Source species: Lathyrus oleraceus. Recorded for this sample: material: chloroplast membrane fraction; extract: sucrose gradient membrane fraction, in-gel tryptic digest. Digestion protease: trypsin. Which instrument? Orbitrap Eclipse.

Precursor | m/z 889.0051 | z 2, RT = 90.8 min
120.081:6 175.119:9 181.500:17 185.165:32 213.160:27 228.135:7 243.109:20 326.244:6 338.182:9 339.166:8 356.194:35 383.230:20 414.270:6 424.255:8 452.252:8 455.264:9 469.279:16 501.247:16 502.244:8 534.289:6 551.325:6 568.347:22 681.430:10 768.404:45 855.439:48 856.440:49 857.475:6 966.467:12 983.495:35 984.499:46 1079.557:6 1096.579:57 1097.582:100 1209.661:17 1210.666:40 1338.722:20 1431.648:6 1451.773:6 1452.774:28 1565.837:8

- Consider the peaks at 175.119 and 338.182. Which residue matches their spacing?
  The gap comes to 163.063. The residue that fits is tyrosine (Y), residue mass 163.063.

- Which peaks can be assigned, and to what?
  y1 +R 175.119, y2 +Y 338.182, y3 +Y 501.247, y6 +PGI 768.404, y7 +S 855.439, y8 +Q 983.495, y9 +L 1096.579, y10 +I 1209.661, y12 +NQ 1451.773, b2 +IV 213.160, b3 +I 326.244, b5 +NQ 568.347, b6 +I 681.430, y8-NH3 966.467, y9-NH3 1079.557, a2 185.165, int(IN) 228.135, int(NQ) 243.109, int(INQ) 356.194, int(VINQ) 455.264, int(INQI) 469.279, y7+i 856.440

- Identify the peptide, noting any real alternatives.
  - IVINQILQSPGIYYR - high, 99%